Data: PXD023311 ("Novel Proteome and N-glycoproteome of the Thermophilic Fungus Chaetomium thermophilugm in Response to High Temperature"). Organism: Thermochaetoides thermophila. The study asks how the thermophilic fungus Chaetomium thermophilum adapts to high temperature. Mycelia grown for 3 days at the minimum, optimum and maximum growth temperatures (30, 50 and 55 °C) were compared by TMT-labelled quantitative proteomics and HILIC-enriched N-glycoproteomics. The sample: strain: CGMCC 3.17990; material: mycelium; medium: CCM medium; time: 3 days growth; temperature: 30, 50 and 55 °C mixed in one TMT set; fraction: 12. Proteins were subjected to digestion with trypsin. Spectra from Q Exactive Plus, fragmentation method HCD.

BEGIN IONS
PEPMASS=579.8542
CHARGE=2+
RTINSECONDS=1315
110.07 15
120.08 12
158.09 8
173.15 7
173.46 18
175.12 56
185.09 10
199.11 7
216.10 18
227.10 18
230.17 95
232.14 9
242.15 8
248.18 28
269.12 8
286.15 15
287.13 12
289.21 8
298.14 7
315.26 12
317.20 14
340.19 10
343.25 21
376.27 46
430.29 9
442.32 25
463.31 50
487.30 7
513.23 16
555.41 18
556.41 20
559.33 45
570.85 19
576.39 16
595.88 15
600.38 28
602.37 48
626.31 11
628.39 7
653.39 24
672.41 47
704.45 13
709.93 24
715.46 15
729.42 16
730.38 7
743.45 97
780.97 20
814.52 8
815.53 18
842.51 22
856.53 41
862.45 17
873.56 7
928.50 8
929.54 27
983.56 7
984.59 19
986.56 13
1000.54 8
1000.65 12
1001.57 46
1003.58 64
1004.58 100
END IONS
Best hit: (tmt)-SLELALQR
Confidence in the match: firm
Modifications: a TMT 6/10/11-plex tag on the N-terminus
Elemental formula: C48[13C]4H92N13[15N]O15
Explained intensity: 37%
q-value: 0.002
Source protein: dihydroorotase (CTHT_0063400, G0SED9)
Protein positions: 281-288
Peak annotations: y1-NH3 at 158.09, y1 at 175.12, intact tag at 230.17, y2-NH3 at 286.15, a1 at 289.21, b1 at 317.20, b2 at 430.29, y4 at 487.30, b3 at 559.33, prec-H2O^2 at 570.85, y5 at 600.38, b4 at 672.41, y6 at 729.42, b5 at 743.45, y7 at 842.51, b6 at 856.53, b7 at 984.59